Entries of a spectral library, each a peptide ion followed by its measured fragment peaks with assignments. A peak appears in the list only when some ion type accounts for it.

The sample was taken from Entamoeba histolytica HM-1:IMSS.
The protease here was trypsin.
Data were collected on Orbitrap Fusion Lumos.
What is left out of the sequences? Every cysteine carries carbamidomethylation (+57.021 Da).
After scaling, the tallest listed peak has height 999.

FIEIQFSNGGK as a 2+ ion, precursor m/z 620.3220
129.102 | 185 [y1-H2O+]
130.086 | 76 [y1-NH3+]
147.113 | 133 [y1+]
204.134 | 35 [y2+]
215.139 | 106 [int(IE-CO)]
225.123 | 33 [int(IE-H2O)]
233.165 | 999 [a2+]
242.150 | 44 [int(IQ)]
243.134 | 72 [int(IE)]
261.159 | 370 [b2+]
353.182 | 65 [int(EIQ-H2O)]
371.193 | 49 [int(EIQ)]
375.199 | 98 [y4+]
390.203 | 163 [b3+]
445.204 | 34 [y5-NH3+]
462.231 | 209 [y5+]
592.270 | 31 [y6-NH3+]
609.299 | 306 [y6+]
719.346 | 77 [y7-H2O+]
720.331 | 179 [y7-NH3+]
737.357 | 231 [y7+]
850.442 | 249 [y8+]
961.474 | 84 [b8-H2O+]
962.464 | 85 [b8-NH3+]
979.483 | 453 [b8+]
1092.569 | 33 [y10+]
Reliability: near certain, 99%